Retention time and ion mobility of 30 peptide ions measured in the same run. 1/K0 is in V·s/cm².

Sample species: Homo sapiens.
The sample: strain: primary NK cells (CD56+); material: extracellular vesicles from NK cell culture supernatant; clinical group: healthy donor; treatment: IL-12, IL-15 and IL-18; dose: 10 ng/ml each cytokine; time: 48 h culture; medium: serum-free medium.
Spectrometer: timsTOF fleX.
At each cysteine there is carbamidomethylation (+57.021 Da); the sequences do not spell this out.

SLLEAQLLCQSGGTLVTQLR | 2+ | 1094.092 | 46.8 min | 1.251
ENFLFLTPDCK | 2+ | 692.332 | 37.4 min | 0.972
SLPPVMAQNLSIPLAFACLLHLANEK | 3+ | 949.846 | 62.6 min | 1.182
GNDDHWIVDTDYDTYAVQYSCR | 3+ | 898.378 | 34.8 min | 0.978
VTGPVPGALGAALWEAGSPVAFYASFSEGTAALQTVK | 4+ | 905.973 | 62.9 min | 1.210
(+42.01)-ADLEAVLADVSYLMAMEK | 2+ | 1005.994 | 65.8 min | 1.274
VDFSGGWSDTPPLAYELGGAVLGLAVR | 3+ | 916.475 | 63.6 min | 1.164
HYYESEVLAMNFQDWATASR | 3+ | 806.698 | 41.6 min | 1.008
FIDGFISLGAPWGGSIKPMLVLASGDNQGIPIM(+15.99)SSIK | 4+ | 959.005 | 59.1 min | 1.185
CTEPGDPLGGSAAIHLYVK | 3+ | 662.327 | 30.2 min | 1.018
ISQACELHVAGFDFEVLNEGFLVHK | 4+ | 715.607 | 48.6 min | 0.997
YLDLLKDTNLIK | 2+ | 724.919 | 36.5 min | 1.065
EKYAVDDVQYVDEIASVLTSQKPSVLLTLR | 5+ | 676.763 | 57.6 min | 0.947
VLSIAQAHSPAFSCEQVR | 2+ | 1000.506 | 22.9 min | 1.223
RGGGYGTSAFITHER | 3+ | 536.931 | 10.9 min | 0.878
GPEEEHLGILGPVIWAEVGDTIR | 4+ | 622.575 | 54.2 min | 0.921
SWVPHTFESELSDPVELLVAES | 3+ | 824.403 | 58.1 min | 0.996
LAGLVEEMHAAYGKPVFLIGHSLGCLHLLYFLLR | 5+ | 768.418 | 58.3 min | 1.039
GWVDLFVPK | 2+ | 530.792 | 44.5 min | 0.870
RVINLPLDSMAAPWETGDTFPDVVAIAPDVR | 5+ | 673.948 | 56.8 min | 1.011
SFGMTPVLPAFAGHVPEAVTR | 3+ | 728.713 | 41.3 min | 0.990
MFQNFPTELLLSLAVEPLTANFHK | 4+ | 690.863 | 64.0 min | 0.933
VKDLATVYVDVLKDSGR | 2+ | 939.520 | 28.2 min | 1.218
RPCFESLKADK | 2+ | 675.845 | 9.3 min | 0.958
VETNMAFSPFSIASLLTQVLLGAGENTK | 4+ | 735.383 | 65.6 min | 0.995
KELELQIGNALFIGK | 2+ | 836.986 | 37.8 min | 1.111
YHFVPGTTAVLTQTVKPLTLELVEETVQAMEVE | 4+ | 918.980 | 62.6 min | 1.156
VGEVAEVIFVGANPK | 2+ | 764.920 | 34.9 min | 1.132
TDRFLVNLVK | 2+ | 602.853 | 25.0 min | 0.965
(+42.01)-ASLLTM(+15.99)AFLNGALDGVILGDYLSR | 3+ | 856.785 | 63.3 min | 1.129